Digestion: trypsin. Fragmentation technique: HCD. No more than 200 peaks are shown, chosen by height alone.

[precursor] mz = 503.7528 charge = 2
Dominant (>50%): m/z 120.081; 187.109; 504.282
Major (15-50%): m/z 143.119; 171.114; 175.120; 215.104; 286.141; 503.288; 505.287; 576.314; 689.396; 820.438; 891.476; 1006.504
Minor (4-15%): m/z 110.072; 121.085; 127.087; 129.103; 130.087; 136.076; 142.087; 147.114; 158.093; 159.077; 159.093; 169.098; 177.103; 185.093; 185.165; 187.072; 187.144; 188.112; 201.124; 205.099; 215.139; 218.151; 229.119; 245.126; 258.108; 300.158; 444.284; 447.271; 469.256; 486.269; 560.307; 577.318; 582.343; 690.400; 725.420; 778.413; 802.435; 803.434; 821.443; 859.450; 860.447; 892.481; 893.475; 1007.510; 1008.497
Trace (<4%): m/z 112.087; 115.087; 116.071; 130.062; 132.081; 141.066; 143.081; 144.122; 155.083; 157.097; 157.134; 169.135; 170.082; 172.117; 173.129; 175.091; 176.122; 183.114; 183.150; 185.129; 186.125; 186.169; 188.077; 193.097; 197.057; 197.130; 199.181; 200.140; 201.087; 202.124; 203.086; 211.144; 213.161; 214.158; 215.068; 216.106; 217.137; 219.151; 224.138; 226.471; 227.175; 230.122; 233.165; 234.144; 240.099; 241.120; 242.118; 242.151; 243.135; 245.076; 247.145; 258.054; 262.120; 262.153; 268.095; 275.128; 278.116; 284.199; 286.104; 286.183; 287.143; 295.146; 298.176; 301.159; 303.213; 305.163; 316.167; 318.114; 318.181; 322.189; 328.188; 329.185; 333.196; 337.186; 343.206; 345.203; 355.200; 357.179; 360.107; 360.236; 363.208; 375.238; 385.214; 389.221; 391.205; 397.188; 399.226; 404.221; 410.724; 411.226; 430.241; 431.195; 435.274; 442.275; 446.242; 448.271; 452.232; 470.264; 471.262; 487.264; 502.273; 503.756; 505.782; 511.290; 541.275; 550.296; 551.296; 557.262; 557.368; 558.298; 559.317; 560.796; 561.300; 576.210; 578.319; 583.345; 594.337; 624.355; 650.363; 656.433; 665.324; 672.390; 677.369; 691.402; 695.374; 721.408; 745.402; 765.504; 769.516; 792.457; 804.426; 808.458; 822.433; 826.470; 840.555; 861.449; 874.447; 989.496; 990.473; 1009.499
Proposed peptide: DAMLESGKR
Reliability: firm
PTMs: none
Molecular formula: C40H71N13O15S
Calculated mass: 1005.4913 Da
Precursor mass error: -0.3 ppm
Bonds covered: 8 of 8
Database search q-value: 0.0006
Specificity: one end was not made by the enzyme
Identified fragments: 689.396 is y6, 175.120 is y1, 1006.504 is p, 576.314 is y5, 820.438 is y7, 891.476 is y8, 1007.510 is p 13C, 447.271 is y4, 690.400 is y6 13C, 187.072 is b2, 892.481 is y8 13C, 821.443 is y7 13C, 577.318 is y5 13C, 802.435 is y7-H2O, 803.434 is y7-H2O 13C, 158.093 is y1-NH3, 159.077 is a2, 448.271 is y4 13C, 446.242 is y8²⁺, 503.756 is p²⁺, 345.203 is y6²⁺, 691.402 is y6 13C2, 318.114 is b3, 558.298 is y5-H2O, 360.236 is y3, 112.087 is imm(R-NH3), 430.241 is y4-NH3, 410.724 is y7²⁺, 176.122 is y1 13C, 578.319 is y5 13C2, 431.195 is b4, 303.213 is y2, 224.138 is y4²⁺, 411.226 is y7²⁺ 13C, 188.077 is b2 13C, 874.447 is y8-NH3